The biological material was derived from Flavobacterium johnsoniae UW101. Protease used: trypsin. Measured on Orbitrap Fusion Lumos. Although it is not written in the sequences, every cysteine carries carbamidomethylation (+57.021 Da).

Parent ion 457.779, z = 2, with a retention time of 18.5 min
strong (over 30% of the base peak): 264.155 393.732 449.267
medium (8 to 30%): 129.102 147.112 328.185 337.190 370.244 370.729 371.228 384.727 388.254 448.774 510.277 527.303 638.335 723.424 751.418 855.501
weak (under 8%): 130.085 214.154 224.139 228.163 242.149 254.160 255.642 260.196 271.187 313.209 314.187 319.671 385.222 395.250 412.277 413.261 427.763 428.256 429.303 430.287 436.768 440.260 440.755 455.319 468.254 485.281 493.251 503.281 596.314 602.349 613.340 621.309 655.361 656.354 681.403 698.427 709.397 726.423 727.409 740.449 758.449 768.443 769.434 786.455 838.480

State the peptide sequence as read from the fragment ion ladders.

Precursor record: m/z 457.779 | charge 2+ | neutral mass 913.543 Da.

y fragments, read from the C-terminus, starting with one water and one proton (19.018):
y1 147.112: +128.094 = K
y2 260.196: +113.084 = L/I
y3 388.254: +128.058 = Q
y4 503.281: +115.027 = D
y5 602.349: +99.068 = V
y6 758.449: +156.100 = R
Gap from the last y ion to MH+: 156.10 = R

b ladder as read from the N-terminus, with a proton (1.007) as the base:
b2 313.209: +312.202 = perhaps R + R
b3 412.277: +99.068 = V
b4 527.303: +115.026 = D
b5 655.361: +128.058 = Q
b6 768.443: +113.082 = L/I
Last b -> MH+ - H2O (whole peptide): 128.10 = K

Spectrum assigned to RRVDQLK (calc. 913.546 Da). The masses do not tell L from I, so that choice is not read from the ladders.

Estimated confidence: confident
Explained peaks: 129.102: y1-H2O, 130.085: y1-NH3, 147.112: y1, 214.154: int. QL-CO, 242.149: int. QL, 255.642: b4-NH3²⁺, 260.196: y2, 264.155: b4²⁺, 313.209: b2, 319.671: b5-NH3²⁺, 328.185: b5²⁺, 370.244: y3-H2O, 371.228: y3-NH3, 384.727: b6²⁺, 388.254: y3, 395.250: b3-NH3, 412.277: b3, 448.774: precursor-H2O²⁺, 449.267: precursor-NH3²⁺, 503.281: y4, 510.277: b4-NH3, 527.303: b4, 602.349: y5, 638.335: b5-NH3, 655.361: b5, 740.449: a6, 751.418: b6-NH3, 758.449: y6, 768.443: b6